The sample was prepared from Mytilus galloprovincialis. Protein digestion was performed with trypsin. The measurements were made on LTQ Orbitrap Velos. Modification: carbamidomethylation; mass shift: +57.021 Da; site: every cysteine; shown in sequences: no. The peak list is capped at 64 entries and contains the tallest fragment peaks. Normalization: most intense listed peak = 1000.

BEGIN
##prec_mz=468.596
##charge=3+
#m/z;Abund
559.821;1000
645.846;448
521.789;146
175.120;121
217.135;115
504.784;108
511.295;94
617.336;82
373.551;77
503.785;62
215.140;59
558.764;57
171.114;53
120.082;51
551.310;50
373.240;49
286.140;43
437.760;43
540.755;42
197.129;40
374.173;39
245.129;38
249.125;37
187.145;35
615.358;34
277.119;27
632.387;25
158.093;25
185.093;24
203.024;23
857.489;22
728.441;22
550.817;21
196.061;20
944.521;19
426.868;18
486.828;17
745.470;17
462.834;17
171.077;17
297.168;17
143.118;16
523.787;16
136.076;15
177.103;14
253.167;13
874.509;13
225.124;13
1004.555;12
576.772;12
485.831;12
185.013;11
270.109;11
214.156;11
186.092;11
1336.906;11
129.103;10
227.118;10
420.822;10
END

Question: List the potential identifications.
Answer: IGDPFEISTLRR
Confidence in the match: firm, 99%

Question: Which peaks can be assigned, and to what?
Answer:
175.120: y1
632.387: y5
745.470: y6
373.240: y6^2
874.509: y7
437.760: y7^2
511.295: y8^2
559.821: y9^2
373.551: y9^3
617.336: y10^2
645.846: y11^2
171.114: b2
286.140: b3
158.093: y1-NH3
615.358: y5-NH3
728.441: y6-NH3
857.489: y7-NH3
1004.555: y8-NH3
550.817: y9-H2O^2
551.310: y9-NH3^2
143.118: a2
187.145: internal TL-CO
197.129: internal TL-H2O
215.140: internal TL
217.135: internal PF-CO
245.129: internal PF
249.125: internal FE-CO
270.109: internal GDP
277.119: internal FE
374.173: internal PFE
120.082: imm F